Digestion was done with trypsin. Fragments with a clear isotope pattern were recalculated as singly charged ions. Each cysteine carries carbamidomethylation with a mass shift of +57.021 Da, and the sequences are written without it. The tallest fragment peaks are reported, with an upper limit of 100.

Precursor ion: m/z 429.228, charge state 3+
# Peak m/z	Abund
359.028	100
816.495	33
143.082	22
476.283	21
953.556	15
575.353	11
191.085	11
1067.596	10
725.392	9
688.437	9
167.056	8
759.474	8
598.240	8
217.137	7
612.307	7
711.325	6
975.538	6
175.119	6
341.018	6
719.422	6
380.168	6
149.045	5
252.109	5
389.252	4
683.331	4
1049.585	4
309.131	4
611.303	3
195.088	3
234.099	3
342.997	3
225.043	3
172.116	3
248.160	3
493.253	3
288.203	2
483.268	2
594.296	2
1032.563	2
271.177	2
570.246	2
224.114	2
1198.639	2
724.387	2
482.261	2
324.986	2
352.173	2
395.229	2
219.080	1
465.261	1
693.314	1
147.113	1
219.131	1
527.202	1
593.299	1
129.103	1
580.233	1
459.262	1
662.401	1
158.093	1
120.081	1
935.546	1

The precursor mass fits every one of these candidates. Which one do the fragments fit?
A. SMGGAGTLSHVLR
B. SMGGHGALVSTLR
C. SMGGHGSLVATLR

The answer is B, SMGGHGALVSTLR. Matching the b and y ions to the spectrum gives 6 for A, 15 for B and 10 for C.

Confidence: 0.99
Matched peaks: 158.09: y1-NH3; 175.12: y1; 191.09: a2; 219.08: b2; 252.11: int GGH; 271.18: y2-NH3; 288.20: y2; 309.13: int GGHG; 389.25: y3; 476.28: y4; 527.20: b6; 570.25: a7; 575.35: y5; 580.23: b7-H2O; 598.24: b7; 683.33: a8; 688.44: y6; 693.31: b8-H2O; 711.33: b8; 759.47: y7; 816.50: y8; 935.55: y9-H2O; 953.56: y9; 1049.59: y11-H2O; 1067.60: y11; 1198.64: y12